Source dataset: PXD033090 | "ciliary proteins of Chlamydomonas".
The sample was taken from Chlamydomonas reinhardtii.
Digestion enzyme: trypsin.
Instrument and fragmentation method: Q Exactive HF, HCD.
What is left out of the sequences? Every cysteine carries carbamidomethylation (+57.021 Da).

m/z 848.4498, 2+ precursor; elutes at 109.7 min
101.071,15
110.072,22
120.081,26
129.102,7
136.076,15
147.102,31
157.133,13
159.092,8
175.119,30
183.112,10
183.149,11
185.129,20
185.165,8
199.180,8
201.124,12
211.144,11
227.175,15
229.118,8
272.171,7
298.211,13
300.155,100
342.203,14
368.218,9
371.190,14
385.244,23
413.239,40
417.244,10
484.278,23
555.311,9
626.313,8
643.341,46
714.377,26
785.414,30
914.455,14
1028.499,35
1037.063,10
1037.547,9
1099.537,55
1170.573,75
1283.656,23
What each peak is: a2 at 157.133; y1 at 175.119; b2 at 185.129; internal-LL-CO at 199.180; internal-DL-CO at 201.124; internal-LL at 227.175; internal-DL at 229.118; internal-LLA at 298.211; b3 at 300.155; internal-DLL at 342.203; a4 at 385.244; b4 at 413.239; y3 at 417.244; y5-NH3 at 626.313; y5 at 643.341; y6 at 714.377; y7 at 785.414; y8 at 914.455; y9 at 1028.499; y10 at 1099.537; y11 at 1170.573; y12 at 1283.656
Best candidate: IADLLAANEAAPELER, probability 0.99
PTMs: none | Calculated mass: 1694.8839 Da | Mass error: +0.7 ppm | Intensity explained: 72% | Residues the ladder does not order: I1-A2, P12-E13, L14-E15